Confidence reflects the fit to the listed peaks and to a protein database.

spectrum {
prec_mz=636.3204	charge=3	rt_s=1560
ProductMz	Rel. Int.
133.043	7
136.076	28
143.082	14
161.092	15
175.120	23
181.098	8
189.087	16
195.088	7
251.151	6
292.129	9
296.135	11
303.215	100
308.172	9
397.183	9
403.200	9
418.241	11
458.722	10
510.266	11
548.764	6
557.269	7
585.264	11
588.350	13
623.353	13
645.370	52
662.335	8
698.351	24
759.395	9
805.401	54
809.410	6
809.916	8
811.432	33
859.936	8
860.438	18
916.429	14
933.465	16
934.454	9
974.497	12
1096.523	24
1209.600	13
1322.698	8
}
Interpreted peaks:
  133.043 imm. C(cam)
  136.076 imm. Y
  161.092 a2
  175.120 y1
  189.087 b2
  195.088 internal GH
  251.151 internal HL
  292.129 internal YQ
  296.135 internal TGH
  303.215 y2
  308.172 internal GHL
  397.183 internal TTGH
  403.200 y7^2
  418.241 y3
  458.722 y8-NH3^2
  548.764 y9^2
  557.269 a6
  585.264 b6
  588.350 y5
  645.370 y6
  698.351 b7
  805.401 y7
  809.410 y14^2
  809.916 y14^2 13C
  811.432 b8
  859.936 y15^2
  916.429 y8-NH3
  933.465 y8
  974.497 b9
  1096.523 y9
  1209.600 y10
  1322.698 y11
Possible peptides:
* STTTGHLIYQC(cam)GGIDKR [high, 99%]
Error: +1.4 ppm
Explained intensity: 87%
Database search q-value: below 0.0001
Neutral mass: 1905.939 Da
Stretches of unproven order: S1-T2, T4-H6, G13-I14

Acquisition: The sample material stems from Fusarium graminearum. Sample conditions: extract: stress granule-enriched fraction. The proteins underwent trypsin digestion. Acquisition was done on Q Exactive.